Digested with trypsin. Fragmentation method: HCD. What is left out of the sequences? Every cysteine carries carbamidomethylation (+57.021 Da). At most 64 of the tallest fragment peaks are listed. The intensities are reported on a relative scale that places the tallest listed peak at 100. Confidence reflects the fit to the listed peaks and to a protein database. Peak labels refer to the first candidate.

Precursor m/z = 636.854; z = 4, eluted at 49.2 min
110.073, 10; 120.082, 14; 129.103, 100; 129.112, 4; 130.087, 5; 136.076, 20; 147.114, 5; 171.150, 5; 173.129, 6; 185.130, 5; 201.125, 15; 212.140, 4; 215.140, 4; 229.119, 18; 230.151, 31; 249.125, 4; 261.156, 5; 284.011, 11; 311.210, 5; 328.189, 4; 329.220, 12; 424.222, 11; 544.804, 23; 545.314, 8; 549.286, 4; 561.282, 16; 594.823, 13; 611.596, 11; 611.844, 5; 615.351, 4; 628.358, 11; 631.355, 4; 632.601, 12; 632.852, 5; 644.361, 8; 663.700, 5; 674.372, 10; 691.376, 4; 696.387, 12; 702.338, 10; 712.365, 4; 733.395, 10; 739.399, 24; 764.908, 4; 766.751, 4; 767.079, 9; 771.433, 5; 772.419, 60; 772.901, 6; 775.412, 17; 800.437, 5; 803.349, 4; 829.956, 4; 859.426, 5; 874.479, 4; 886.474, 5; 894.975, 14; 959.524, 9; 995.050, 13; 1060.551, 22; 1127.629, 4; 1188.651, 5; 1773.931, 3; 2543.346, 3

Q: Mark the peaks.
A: 129.103 = y1-H2O, 772.419 = y20^3, 230.151 = b2, 739.399 = y19^3, 1060.551 = y9, 136.076 = Imm-Y, 229.119 = int. VE, 775.412 = y6, 561.282 = y4, 201.125 = int. VT, 894.975 = y15^2, 594.823 = y10^2, 329.220 = b3, 632.601 = prec-NH3^4, 696.387 = y18^3, 424.222 = y3, 611.596 = y21^4, 628.358 = b6, 110.073 = Imm-H, 674.372 = y5, 644.361 = y11^2, 173.129 = int. VT-CO, 772.901 = y13^2, 147.114 = y1, 771.433 = b14^2, 311.210 = b3-H2O, 632.852 = prec-NH3^4 isotope, 130.087 = y1-NH3, 261.156 = y2, 611.844 = y21^4 isotope, 1188.651 = y10, 328.189 = int. VEV, 874.479 = y7, 212.140 = b2-H2O, 215.140 = int. TI

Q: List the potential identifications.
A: TKVEVAKMIQEVKGEVTIHYNK - very high, 99%